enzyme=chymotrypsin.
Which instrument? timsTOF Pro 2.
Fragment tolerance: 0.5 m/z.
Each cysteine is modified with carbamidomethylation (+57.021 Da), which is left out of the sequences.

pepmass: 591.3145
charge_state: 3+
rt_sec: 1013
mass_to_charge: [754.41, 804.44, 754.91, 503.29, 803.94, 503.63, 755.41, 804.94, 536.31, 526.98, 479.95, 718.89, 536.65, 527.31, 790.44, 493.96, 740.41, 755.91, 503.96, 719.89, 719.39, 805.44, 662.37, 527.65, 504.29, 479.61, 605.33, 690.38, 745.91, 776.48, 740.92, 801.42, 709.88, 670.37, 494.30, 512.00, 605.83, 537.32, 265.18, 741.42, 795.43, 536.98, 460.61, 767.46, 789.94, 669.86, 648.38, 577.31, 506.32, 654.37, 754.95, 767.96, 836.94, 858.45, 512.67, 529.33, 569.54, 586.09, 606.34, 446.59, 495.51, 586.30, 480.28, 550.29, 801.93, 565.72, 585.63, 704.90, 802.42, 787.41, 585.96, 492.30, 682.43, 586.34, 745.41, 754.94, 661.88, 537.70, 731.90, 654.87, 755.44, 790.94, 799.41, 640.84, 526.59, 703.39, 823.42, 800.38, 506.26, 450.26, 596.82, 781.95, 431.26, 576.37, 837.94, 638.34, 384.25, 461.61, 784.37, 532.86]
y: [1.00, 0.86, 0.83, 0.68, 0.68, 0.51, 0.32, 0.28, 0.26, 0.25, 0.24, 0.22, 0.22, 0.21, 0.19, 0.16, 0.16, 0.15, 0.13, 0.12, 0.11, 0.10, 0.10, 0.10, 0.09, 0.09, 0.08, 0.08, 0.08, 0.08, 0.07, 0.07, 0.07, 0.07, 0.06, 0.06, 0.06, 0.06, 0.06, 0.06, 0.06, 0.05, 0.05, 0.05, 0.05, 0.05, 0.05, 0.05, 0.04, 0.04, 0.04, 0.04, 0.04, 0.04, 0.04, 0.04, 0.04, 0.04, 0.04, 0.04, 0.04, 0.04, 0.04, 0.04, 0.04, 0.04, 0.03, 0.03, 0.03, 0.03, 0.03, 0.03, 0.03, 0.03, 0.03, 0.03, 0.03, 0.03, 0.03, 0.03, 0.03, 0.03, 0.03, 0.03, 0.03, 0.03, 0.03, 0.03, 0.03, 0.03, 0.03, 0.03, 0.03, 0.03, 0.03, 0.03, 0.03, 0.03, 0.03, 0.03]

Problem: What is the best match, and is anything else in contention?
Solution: {"VAEKTKEQASHLGGAVF": 0.99}

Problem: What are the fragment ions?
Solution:
| m/z | ion |
|---|---|
| 754.41 | b15 2+ |
| 503.29 | b15 3+ |
| 803.94 | b16 2+ |
| 479.95 | b14 3+ |
| 718.89 | b14 2+ |
| 536.65 | b10 2+ or b16 3+ |
| 493.96 | y10 2+ |
| 605.33 | b11 2+ |
| 690.38 | b13 2+ |
| 858.45 | y9 |
| 529.33 | b5 |
| 787.41 | y8 |
| 450.26 | y5 |